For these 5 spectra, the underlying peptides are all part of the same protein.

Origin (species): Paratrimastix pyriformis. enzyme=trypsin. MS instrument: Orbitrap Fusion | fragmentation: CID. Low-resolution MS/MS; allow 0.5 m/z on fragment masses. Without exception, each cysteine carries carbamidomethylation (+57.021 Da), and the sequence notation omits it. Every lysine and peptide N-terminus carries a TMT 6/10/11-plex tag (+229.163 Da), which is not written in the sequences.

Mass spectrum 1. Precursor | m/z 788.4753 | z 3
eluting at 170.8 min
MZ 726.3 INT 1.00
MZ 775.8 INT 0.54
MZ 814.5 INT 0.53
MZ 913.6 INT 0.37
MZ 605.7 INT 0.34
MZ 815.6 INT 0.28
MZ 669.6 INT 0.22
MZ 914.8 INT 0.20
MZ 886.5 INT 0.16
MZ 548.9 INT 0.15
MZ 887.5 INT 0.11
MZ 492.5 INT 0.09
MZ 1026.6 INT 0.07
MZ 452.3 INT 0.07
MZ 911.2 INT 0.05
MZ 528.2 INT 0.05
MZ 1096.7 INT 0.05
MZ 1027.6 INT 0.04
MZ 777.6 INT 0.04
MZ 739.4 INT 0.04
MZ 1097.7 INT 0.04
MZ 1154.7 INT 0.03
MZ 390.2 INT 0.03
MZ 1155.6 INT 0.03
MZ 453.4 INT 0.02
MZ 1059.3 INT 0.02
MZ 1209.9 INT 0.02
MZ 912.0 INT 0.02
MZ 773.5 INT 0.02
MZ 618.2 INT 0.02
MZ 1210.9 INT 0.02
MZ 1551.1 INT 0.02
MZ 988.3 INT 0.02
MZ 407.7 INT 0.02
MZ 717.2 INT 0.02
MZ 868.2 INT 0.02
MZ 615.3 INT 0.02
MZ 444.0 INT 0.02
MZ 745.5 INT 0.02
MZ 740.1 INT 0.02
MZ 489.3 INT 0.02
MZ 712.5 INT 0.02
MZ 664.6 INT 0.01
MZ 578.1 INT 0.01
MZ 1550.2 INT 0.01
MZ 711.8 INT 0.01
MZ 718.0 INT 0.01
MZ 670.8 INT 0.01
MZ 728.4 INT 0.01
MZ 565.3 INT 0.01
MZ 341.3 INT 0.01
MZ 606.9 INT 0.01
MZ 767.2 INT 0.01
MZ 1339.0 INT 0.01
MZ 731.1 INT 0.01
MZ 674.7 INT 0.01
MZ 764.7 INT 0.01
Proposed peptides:
* VLTTELPILQIVPVEVSQR [very strong]
Labelled peaks:
| m/z | ion |
|---|---|
| 390.2 | y3 |
| 492.5 | b7++ |
| 548.9 | b8++ |
| 605.7 | b9++ |
| 669.6 | b10++ |
| 726.3 | b11++ |
| 739.4 | y13++ |
| 773.5 | b5 |
| 775.8 | b12++ |
| 814.5 | y7 |
| 815.6 | y7 isotope |
| 886.5 | b6 |
| 887.5 | b6 isotope |
| 911.2 | y16++ |
| 913.6 | y8 |
| 914.8 | y8 isotope |
| 1026.6 | y9 |
| 1027.6 | y9 isotope |
| 1096.7 | b8 |
| 1097.7 | b8 isotope |
| 1154.7 | y10 |
| 1155.6 | y10 isotope |
| 1209.9 | b9 |
| 1210.9 | b9 isotope |

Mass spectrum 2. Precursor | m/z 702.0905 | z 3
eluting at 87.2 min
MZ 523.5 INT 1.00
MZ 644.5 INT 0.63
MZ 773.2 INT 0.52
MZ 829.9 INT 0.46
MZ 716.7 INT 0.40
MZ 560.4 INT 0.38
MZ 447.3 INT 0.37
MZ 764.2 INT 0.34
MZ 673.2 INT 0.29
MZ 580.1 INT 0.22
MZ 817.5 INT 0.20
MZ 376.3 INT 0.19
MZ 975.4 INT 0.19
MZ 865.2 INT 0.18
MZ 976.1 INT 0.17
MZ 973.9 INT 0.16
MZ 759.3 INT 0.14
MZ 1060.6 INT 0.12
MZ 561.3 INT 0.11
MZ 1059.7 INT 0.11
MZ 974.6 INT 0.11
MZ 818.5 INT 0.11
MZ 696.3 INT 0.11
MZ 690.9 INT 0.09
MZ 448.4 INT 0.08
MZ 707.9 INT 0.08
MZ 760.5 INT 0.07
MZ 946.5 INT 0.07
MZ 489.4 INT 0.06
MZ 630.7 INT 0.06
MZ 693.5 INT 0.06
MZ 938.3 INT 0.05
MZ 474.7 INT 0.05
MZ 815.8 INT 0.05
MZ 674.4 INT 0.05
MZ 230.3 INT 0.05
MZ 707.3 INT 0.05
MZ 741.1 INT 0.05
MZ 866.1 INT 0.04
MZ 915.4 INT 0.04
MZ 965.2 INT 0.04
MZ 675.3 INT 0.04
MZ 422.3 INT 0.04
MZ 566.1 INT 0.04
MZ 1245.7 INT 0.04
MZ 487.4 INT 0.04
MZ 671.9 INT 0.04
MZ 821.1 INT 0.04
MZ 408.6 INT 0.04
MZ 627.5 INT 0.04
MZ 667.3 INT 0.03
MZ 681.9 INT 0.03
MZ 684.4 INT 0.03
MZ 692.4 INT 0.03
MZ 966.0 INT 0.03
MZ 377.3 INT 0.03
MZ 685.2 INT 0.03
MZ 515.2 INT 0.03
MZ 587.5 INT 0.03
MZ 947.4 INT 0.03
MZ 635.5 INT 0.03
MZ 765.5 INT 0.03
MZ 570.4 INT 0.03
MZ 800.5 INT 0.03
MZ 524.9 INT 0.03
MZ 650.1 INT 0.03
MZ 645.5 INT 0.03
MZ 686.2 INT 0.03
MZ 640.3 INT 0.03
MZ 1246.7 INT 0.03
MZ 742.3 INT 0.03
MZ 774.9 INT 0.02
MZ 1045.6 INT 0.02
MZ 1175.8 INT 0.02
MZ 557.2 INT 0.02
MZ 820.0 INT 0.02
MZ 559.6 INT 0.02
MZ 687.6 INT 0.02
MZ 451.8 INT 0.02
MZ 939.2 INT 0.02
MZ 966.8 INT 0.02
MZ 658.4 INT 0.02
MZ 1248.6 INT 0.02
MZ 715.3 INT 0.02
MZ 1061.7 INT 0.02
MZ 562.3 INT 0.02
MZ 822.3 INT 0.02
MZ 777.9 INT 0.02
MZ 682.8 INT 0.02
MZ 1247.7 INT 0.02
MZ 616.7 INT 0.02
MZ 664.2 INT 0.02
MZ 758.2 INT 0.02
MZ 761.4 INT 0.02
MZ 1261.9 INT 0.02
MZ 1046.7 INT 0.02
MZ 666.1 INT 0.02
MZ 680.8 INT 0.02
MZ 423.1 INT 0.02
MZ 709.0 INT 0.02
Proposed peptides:
* KQQSDLEGSLLAK [very strong]
Labelled peaks:
| m/z | ion |
|---|---|
| 376.3 | y1 |
| 377.3 | y1 isotope |
| 447.3 | y2 |
| 448.4 | y2 isotope |
| 523.5 | b5++ |
| 560.4 | y3 |
| 561.3 | y3 isotope |
| 580.1 | b6++ |
| 587.5 | b1 |
| 644.5 | b7++ |
| 673.2 | b8++ or y4 |
| 696.3 | parent-H2O+++ |
| 716.7 | b9++ |
| 759.3 | y12++ |
| 773.2 | b10++ |
| 817.5 | y6 |
| 818.5 | y6 isotope |
| 829.9 | b11++ |
| 865.2 | b12++ |
| 946.5 | y7 |
| 947.4 | y7 isotope |
| 1045.6 | b5 |
| 1046.7 | b5 isotope |
| 1059.7 | y8 |

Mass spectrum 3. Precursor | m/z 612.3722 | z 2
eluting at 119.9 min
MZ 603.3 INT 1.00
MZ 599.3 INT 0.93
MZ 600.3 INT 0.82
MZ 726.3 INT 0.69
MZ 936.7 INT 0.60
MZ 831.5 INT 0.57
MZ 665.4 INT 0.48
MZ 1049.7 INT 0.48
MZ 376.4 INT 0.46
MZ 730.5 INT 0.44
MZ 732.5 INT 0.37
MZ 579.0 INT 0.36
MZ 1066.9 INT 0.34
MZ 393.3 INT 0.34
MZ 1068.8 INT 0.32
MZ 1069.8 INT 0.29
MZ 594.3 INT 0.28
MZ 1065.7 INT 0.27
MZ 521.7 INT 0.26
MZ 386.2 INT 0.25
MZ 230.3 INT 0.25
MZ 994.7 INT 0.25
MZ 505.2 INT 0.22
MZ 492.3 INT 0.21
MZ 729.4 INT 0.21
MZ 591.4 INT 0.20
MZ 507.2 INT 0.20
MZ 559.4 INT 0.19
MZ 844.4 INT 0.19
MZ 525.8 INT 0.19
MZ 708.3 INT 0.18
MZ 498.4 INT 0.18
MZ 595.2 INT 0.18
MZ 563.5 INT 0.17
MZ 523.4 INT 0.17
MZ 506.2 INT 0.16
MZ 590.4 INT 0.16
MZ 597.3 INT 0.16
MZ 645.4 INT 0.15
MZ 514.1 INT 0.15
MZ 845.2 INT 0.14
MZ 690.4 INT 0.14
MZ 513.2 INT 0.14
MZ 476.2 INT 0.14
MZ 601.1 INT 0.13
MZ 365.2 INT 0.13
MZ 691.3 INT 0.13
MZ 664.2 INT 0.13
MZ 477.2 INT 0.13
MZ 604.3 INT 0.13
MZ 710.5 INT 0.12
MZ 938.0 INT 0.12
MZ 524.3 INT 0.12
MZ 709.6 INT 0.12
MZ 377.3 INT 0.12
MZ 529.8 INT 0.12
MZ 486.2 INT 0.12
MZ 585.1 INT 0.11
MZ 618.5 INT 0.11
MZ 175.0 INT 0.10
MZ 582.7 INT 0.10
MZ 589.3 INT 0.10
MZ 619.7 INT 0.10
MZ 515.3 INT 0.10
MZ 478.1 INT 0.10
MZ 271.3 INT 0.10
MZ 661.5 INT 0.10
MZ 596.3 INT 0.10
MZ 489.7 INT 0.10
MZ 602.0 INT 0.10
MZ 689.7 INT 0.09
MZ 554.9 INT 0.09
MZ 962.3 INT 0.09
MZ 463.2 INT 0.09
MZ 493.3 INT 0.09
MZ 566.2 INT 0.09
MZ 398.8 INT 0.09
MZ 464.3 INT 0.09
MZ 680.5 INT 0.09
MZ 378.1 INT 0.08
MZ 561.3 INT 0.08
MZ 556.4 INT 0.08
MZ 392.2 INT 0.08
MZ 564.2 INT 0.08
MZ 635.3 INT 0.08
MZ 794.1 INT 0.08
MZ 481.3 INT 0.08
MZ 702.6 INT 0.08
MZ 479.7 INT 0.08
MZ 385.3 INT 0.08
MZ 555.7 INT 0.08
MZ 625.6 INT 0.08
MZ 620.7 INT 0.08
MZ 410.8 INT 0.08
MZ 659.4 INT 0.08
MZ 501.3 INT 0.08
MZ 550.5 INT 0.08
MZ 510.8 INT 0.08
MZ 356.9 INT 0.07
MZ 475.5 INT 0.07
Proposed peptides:
* YVSFPILR [very strong]
Labelled peaks:
| m/z | ion |
|---|---|
| 175.0 | y1 |
| 365.2 | a1 |
| 393.3 | b1 |
| 492.3 | b2 |
| 493.3 | b2 isotope |
| 498.4 | y4 |
| 561.3 | b3-H2O |
| 603.3 | parent-H2O++ |
| 645.4 | y5 |
| 726.3 | b4 |
| 732.5 | y6 |
| 831.5 | y7 |
| 936.7 | b6 |
| 1049.7 | b7 |

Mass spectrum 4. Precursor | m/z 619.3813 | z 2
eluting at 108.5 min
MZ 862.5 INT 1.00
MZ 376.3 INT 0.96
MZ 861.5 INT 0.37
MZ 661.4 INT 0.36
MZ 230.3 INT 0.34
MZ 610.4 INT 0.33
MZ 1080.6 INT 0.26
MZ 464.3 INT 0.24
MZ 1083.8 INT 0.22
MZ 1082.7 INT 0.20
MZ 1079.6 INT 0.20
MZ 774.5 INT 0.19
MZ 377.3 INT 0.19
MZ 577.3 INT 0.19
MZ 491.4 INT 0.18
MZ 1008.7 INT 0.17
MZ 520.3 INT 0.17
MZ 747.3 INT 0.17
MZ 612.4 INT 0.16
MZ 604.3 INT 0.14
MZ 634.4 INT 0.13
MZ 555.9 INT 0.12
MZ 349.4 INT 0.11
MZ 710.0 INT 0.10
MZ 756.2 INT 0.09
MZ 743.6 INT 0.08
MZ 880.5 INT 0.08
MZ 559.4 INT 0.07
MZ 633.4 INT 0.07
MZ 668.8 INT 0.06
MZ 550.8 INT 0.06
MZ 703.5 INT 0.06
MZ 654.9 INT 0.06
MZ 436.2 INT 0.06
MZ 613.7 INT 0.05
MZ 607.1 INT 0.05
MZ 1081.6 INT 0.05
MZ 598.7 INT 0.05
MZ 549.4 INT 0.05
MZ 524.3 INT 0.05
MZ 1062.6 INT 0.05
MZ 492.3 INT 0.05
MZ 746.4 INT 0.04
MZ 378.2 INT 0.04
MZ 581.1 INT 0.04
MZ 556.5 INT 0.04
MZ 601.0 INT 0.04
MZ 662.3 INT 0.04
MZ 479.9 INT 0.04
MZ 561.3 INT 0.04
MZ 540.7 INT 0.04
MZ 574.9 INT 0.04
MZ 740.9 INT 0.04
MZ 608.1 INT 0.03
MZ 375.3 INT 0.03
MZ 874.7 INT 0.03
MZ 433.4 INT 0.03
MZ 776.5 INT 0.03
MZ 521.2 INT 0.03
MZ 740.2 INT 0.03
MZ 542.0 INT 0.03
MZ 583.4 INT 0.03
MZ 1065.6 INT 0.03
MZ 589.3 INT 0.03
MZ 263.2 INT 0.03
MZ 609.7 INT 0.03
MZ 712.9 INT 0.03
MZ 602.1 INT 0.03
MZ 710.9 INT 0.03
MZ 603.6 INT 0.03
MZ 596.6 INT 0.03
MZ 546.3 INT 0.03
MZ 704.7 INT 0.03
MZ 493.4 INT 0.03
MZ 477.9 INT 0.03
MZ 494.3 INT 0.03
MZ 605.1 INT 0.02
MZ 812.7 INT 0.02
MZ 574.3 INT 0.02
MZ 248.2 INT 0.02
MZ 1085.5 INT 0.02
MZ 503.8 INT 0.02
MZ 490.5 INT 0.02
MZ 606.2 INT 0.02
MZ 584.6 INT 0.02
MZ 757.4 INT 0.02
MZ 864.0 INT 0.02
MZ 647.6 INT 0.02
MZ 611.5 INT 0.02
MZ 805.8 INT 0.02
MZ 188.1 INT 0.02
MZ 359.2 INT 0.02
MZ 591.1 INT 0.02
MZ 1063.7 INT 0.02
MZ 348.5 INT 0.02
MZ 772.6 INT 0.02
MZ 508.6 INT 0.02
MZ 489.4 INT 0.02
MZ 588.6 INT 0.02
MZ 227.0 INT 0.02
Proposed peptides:
* FSLGLDK [very strong]
Labelled peaks:
| m/z | ion |
|---|---|
| 376.3 | y1 |
| 377.3 | b1 |
| 378.2 | b1 isotope |
| 464.3 | b2 |
| 491.4 | y2 |
| 492.3 | y2 isotope |
| 549.4 | a3 |
| 559.4 | b3-H2O |
| 577.3 | b3 |
| 604.3 | y3 |
| 610.4 | parent-H2O++ |
| 634.4 | b4 |
| 661.4 | y4 |
| 662.3 | y4 isotope |
| 747.3 | b5 |
| 774.5 | y5 |
| 861.5 | y6 |
| 862.5 | b6 |

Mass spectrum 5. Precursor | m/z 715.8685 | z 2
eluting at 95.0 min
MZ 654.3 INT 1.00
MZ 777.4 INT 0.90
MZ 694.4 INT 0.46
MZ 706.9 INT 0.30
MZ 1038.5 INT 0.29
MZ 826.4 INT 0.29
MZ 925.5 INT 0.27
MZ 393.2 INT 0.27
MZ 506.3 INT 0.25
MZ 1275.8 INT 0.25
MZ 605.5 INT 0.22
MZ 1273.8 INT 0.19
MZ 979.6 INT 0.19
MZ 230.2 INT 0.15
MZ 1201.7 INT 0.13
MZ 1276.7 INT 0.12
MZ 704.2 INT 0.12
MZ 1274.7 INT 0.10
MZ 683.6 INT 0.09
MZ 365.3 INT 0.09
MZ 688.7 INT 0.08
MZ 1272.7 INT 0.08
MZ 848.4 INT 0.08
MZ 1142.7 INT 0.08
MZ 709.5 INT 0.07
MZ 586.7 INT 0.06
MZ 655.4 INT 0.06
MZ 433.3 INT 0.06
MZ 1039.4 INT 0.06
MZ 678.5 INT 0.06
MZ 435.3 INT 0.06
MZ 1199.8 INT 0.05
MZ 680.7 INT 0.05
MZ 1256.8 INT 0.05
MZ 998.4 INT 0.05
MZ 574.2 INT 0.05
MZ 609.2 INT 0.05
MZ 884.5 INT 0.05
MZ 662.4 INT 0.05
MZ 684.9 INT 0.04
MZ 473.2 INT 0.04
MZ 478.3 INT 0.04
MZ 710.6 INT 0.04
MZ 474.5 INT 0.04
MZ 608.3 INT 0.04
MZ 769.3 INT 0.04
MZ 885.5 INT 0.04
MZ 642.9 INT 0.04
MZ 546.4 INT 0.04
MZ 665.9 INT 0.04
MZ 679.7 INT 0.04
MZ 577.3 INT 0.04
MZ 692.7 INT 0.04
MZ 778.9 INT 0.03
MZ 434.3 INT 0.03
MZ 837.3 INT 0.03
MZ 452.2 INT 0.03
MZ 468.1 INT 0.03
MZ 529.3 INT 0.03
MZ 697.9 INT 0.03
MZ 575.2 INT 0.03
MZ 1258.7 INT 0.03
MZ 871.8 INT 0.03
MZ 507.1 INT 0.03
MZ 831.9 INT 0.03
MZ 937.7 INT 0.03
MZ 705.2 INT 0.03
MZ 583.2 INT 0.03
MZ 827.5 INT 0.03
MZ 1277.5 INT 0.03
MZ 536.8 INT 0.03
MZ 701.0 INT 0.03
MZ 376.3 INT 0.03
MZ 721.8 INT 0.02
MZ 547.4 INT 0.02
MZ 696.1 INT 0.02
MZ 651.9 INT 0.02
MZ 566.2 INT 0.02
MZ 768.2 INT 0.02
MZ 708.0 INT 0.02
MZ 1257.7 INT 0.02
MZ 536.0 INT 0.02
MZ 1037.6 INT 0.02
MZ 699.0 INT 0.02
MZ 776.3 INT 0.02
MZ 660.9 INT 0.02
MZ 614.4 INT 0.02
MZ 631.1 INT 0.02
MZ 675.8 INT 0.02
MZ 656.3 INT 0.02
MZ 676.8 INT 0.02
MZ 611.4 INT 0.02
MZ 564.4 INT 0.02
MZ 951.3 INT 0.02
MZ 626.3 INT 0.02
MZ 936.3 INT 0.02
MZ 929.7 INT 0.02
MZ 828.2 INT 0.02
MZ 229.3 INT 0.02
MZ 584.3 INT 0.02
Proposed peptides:
* YLVGDAMYGGR [very strong]
Labelled peaks:
| m/z | ion |
|---|---|
| 365.3 | a1 |
| 393.2 | b1 |
| 435.3 | y4-NH3 |
| 452.2 | y4 |
| 478.3 | a2 |
| 506.3 | b2 |
| 507.1 | b2 isotope |
| 583.2 | y5 |
| 605.5 | b3 |
| 654.3 | y6 |
| 655.4 | y6 isotope |
| 662.4 | b4 |
| 706.9 | parent-H2O++ |
| 769.3 | y7 |
| 777.4 | b5 |
| 826.4 | y8 |
| 827.5 | y8 isotope |
| 848.4 | b6 |
| 925.5 | y9 |
| 979.6 | b7 |
| 1038.5 | y10 |
| 1039.4 | y10 isotope |
| 1142.7 | b8 |
| 1256.8 | b10 |
| 1257.7 | b10 isotope |

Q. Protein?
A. Dynein-1-alpha heavy chain (PAPYR_6141, A0ABQ8UIC2).